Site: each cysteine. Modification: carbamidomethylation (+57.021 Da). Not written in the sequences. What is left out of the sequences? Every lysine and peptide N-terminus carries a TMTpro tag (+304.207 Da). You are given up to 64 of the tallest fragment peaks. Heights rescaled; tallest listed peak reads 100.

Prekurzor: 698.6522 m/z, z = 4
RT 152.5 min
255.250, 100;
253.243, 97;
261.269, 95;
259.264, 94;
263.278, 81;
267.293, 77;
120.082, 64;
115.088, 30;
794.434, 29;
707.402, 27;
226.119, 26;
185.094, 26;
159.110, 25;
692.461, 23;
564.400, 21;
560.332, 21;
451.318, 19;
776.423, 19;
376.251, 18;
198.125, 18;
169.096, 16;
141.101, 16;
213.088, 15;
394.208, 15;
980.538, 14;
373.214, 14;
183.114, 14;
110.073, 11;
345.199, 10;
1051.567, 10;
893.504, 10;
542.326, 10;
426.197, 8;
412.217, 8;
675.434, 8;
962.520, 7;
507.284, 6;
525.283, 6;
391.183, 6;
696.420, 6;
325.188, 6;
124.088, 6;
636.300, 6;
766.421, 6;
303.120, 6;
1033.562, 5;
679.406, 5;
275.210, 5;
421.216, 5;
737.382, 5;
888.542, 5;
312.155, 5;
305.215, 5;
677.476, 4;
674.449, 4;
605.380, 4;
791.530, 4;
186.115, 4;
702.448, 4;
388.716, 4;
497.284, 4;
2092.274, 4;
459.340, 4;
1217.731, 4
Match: APSFSVSAPQVSIPDVNVQLK
ID confidence: near certain, 99%
Alternative assignments: none
Modified residues: only the fixed ones
Monoisotopic mass: 2790.5777 Da
Precursor error: +0.7 ppm
Matched intensity: 29%
Backbone bonds with an ion: 11 of 20
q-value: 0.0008
Order not fixed by the main ion series: P2-S3, P9-N17
Peak identities:
255.250, 100 ?;
253.243, 97 ?;
261.269, 95 ?;
259.264, 94 ?;
263.278, 81 ?;
267.293, 77 ?;
120.082, 64 imm. F;
115.088, 30 ?;
794.434, 29 b5;
707.402, 27 b4;
226.119, 26 ?;
185.094, 26 ?;
159.110, 25 ?;
692.461, 23 y3;
564.400, 21 y2;
560.332, 21 b3;
451.318, 19 y1;
776.423, 19 b5-H2O;
376.251, 18 b1;
198.125, 18 ?;
169.096, 16 ?;
141.101, 16 ?;
213.088, 15 ?;
394.208, 15 ?;
980.538, 14 b7;
373.214, 14 ?;
183.114, 14 ?;
110.073, 11 ?;
345.199, 10 ?;
1051.567, 10 b8;
893.504, 10 b6;
542.326, 10 b3-H2O;
426.197, 8 internal PDVN;
412.217, 8 internal PQVS;
675.434, 8 y3-NH3;
962.520, 7 b7-H2O;
507.284, 6 ?;
525.283, 6 ?;
391.183, 6 ?;
696.420, 6 ?;
325.188, 6 internal PQV;
124.088, 6 ?;
636.300, 6 ?;
766.421, 6 ?;
303.120, 6 ?;
1033.562, 5 b8-H2O;
679.406, 5 a4;
275.210, 5 ?;
421.216, 5 ?;
737.382, 5 ?;
888.542, 5 y5-NH3;
312.155, 5 internal PDV;
305.215, 5 cleaved tag;
677.476, 4 ?;
674.449, 4 y3-H2O;
605.380, 4 ?;
791.530, 4 y4;
186.115, 4 ?;
702.448, 4 ?;
388.716, 4 ?;
497.284, 4 ?;
2092.274, 4 ?;
459.340, 4 ?;
1217.731, 4 ?

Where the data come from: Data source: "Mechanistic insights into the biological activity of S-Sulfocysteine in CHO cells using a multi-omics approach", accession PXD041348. Sample species: Cricetulus griseus. The sample: run type: fraction series; strain: CHO-K1 GS; material: cells; extract: tryptic peptides, high pH reversed-phase fraction; fraction: fraction 4. Protein digestion was performed with trypsin. The instrument was timsTOF Pro.